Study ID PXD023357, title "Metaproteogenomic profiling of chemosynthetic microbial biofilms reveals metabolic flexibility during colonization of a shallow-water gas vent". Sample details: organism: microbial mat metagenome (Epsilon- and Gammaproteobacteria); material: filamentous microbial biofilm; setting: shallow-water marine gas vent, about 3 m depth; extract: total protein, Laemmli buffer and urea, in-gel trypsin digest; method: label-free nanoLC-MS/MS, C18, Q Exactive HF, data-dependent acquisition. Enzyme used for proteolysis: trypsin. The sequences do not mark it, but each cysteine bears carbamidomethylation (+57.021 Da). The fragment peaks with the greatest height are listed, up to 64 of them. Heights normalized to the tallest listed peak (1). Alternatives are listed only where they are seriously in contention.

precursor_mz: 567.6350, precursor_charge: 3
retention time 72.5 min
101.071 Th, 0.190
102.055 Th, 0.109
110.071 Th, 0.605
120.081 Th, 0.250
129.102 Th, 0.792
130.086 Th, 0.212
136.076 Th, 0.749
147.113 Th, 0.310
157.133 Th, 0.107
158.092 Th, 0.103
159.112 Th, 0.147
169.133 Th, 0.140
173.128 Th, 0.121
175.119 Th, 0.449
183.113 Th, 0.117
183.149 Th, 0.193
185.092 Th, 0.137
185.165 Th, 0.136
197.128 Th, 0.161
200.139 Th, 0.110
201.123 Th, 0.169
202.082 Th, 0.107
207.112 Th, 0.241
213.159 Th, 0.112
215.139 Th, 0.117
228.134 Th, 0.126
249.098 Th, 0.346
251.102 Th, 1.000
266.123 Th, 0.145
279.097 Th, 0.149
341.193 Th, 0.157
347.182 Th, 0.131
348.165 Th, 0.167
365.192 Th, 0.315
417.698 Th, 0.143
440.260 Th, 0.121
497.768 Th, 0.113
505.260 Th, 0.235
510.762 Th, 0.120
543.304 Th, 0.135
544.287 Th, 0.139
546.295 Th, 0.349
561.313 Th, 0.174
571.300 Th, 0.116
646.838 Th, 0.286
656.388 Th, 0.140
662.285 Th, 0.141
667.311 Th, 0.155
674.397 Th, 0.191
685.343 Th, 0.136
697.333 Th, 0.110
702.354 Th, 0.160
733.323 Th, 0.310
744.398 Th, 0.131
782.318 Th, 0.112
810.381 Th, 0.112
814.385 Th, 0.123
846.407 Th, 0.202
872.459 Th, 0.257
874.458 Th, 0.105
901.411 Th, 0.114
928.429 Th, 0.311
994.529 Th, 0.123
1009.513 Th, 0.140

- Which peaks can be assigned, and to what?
  147.11 y1
341.19 y3
440.26 y4
571.30 y5
685.34 y6
814.39 y7
928.43 y8
266.12 b2
365.19 b3
561.31 b5
674.40 b6
129.10 y1-H2O
130.09 y1-NH3
249.10 b2-NH3
347.18 b3-H2O
348.17 b3-NH3
543.30 b5-H2O
544.29 b5-NH3
656.39 b6-H2O
101.07 a1
102.06 imm. E
110.07 imm. H

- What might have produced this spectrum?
    QHVPVLVNENMVGHK | 0.99

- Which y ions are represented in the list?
  y1, y3, y4, y5, y6, y7 and y8.